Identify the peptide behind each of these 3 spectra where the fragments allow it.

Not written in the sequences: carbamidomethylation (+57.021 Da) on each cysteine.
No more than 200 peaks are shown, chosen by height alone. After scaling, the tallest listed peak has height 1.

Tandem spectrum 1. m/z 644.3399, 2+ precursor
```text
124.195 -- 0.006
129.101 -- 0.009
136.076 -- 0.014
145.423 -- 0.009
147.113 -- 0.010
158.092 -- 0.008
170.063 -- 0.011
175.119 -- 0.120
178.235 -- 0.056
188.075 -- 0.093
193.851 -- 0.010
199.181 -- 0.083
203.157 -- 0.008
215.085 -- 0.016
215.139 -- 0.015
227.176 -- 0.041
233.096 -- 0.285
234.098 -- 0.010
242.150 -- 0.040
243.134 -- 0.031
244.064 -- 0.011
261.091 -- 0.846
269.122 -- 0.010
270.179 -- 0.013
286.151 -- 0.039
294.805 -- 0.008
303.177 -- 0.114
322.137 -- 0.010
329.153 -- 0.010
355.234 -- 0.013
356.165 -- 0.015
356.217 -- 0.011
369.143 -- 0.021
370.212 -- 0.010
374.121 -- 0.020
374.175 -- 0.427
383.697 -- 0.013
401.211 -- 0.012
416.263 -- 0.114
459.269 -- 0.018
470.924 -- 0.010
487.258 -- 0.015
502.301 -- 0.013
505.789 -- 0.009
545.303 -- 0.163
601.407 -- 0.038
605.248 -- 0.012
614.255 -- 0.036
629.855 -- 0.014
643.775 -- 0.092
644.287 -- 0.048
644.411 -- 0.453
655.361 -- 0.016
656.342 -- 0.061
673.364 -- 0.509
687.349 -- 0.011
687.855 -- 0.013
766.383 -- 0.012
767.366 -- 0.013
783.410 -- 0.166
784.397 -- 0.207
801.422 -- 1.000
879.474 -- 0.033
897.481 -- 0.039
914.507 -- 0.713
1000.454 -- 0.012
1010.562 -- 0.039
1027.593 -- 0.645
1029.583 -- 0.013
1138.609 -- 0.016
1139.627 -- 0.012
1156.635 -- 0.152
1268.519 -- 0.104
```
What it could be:
#1 MELLQQEIQR: 0.99
Chemical formula: C54H94N16O18S; Monoisotopic mass: 1286.6653 Da; From protein: Transport and Golgi organization protein 1 isoform X1 (LOC113497733, A0A7E5VY16); Observed mass: 1286.665 Da; Residues the ladder does not order: none
Marked peaks: 158.092: y1-NH3, 175.119: y1, 199.181: int(LL-CO), 215.139: int(EL-CO), 227.176: int(LL), 233.096: a2, 234.098: a2 iso1, 242.150: int(LQ), 243.134: int(EL), 261.091: b2, 286.151: y2-NH3, 303.177: y2, 355.234: int(LLQ), 356.165: b3-H2O, 356.217: int(ELL), 370.212: int(LQQ), 374.175: b3, 401.211: y6++, 416.263: y3, 487.258: b4, 505.789: y8-NH3++, 545.303: y4, 656.342: y5-NH3, 673.364: y5, 783.410: y6-H2O, 784.397: y6-NH3, 801.422: y6, 897.481: y7-NH3, 914.507: y7, 1010.562: y8-NH3, 1027.593: y8, 1156.635: y9

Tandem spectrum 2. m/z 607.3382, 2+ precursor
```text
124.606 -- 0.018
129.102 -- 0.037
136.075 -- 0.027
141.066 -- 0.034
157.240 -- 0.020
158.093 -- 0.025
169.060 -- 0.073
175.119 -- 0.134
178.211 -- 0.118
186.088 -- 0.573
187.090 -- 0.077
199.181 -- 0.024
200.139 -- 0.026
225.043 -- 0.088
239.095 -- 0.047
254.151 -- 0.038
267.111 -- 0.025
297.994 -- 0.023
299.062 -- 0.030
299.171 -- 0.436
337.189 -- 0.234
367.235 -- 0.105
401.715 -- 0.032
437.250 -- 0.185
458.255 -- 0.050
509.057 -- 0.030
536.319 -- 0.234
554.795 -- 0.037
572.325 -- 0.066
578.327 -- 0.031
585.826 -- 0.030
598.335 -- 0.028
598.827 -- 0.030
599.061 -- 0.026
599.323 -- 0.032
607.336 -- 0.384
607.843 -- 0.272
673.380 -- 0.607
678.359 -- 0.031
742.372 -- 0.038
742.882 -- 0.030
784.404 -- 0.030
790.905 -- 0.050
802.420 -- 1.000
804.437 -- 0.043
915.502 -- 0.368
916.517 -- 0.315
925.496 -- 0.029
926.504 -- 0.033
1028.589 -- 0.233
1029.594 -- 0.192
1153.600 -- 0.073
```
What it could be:
#1 ANLLEHVVYR: 0.99
Chemical formula: C55H88N16O15; Monoisotopic mass: 1212.6615 Da; From protein: Phosphoacetylglucosamine mutase (LOC113495499, A0A7E5VP73); Observed mass: 1212.662 Da; Residues the ladder does not order: A1-N2, V8-Y9
Marked peaks: 136.075: imm(Y), 158.093: a2, 169.060: b2-NH3, 175.119: y1, 186.088: b2, 187.090: b2 iso1, 267.111: int(EH), 299.171: b3, 337.189: y5++, 401.715: y6++, 437.250: y3, 458.255: y7++, 536.319: y4, 598.335: precursor-H2O++, 598.827: precursor-NH3++, 607.336: precursor++, 607.843: precursor++ iso1, 673.380: y5, 678.359: b6, 784.404: y6-H2O, 802.420: y6, 915.502: y7, 1028.589: y8, 1029.594: y8 iso1

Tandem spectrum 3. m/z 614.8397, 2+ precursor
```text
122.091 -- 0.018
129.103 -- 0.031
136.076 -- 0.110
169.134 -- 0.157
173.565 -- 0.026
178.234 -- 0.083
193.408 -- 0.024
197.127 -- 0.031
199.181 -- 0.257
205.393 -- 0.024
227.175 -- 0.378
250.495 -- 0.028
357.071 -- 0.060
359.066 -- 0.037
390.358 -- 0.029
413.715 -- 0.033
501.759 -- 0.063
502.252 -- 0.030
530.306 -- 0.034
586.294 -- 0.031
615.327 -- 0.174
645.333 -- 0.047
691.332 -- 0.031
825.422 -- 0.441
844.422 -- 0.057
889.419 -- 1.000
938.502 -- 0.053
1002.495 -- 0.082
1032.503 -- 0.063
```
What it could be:
#1 IIIKTHQQTM(ox): 0.60
Observed mass: 1227.665 Da
Marked peaks: 199.181: a2, 227.175: b2, 501.759: y8++, 825.422: y7-CH4SO, 889.419: y7, 938.502: y8-CH4SO, 1002.495: y8

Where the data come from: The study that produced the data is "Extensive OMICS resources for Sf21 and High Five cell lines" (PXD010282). Organisms in this study: Spodoptera frugiperda and Trichoplusia ni. Protein digestion was performed with trypsin. Fragment m/z values are singly charged equivalents where a charge could be assigned, and as recorded otherwise.